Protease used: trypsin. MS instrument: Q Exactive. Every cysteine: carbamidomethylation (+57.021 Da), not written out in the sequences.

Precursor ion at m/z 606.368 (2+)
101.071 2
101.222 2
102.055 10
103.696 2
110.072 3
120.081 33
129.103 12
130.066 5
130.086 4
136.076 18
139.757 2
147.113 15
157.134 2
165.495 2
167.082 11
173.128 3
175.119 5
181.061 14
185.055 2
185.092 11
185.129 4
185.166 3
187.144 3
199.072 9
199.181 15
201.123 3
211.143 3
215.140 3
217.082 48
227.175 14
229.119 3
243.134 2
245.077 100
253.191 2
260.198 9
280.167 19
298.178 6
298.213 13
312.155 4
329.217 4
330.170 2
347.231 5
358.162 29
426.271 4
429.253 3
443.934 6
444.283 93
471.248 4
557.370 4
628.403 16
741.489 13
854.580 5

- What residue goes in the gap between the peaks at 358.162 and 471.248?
  The spacing of 113.086 matches leucine or isoleucine (L/I), whose residue mass is 113.084.

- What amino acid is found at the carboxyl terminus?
  K, lysine.

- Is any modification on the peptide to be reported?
  No, there is none to report.

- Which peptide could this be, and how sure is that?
  DELLIAIPSIK (almost certain, 99%)

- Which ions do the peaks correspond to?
  b(2) = 245.077, y(4) = 444.283, a(2) = 217.082, b(3) = 358.162, int(IPS-H2O) = 280.167, y(6) = 628.403, y(1) = 147.113, int(LL-CO) = 199.181, int(LL) = 227.175, y(7) = 741.489, int(LIA) = 298.213, y(1)-H2O = 129.103, int(PS) = 185.092, int(PS-H2O) = 167.082, imm(E) = 102.055, y(2) = 260.198, int(IPS) = 298.178, y(8) = 854.580, y(3) = 347.231, y(3)-H2O = 329.217, y(5) = 557.370, int(IA) = 185.129, y(4)-H2O = 426.271, b(4) = 471.248, y(1)-NH3 = 130.086, int(EL-CO) = 215.140, int(SI-CO) = 173.128, int(SI) = 201.123, int(IP) = 211.143, a(3) = 330.170, int(IA-CO) = 157.134, int(EL) = 243.134

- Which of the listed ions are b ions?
  b2, b3 and b4.

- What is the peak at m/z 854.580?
  The annotation at m/z 854.580 is y(8), which stands for the last 8 residues (LIAIPSIK), charge 1+.

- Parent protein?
  Polysaccharide biosynthesis protein CapD-like domain-containing protein (HMPREF9195_01927, A0AA87NP98, Treponema medium), residues 74 to 84.